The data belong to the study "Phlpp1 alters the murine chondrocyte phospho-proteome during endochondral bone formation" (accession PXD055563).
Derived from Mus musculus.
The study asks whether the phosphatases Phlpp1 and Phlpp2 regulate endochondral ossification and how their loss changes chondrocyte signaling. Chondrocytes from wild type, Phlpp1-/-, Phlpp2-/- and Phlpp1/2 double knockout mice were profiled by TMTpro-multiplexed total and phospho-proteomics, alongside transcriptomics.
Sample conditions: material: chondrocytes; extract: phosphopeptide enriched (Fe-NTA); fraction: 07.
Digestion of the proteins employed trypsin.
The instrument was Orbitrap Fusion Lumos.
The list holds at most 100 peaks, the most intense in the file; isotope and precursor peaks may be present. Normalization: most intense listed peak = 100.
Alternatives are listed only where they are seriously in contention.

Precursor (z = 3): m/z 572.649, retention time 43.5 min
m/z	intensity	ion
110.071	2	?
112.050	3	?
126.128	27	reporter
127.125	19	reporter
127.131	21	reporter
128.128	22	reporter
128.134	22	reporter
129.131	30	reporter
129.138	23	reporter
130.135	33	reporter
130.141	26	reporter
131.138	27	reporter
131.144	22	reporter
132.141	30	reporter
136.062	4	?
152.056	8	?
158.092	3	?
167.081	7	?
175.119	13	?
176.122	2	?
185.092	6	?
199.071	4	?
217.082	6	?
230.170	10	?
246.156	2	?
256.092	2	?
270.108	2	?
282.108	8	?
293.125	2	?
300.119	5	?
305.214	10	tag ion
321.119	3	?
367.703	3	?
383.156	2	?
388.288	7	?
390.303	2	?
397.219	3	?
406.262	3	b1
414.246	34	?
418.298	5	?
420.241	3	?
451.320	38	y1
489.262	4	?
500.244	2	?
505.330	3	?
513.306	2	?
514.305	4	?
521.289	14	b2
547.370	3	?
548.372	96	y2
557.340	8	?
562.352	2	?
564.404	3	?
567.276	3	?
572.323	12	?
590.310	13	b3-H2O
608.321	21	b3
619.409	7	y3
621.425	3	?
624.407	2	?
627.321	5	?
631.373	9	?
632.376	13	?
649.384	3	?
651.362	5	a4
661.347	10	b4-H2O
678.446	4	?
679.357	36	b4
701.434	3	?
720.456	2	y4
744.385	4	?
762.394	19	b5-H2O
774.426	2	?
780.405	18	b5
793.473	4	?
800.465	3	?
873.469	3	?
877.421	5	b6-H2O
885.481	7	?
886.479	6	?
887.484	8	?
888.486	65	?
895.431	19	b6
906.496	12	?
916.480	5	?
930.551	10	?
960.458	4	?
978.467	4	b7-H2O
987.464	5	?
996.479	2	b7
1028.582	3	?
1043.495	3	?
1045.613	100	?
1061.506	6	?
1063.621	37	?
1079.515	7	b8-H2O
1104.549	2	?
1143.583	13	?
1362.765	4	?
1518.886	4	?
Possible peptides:
* (+304.21)-TDSATDTTAPK(+304.21): almost certain
Chemical formula: C60[13C]14H124N14[15N]4O27
Theoretical neutral mass: 1714.9234 Da
Backbone bonds with an ion: 10 of 10
Organism: Mus musculus
Residues whose order the peaks leave open: none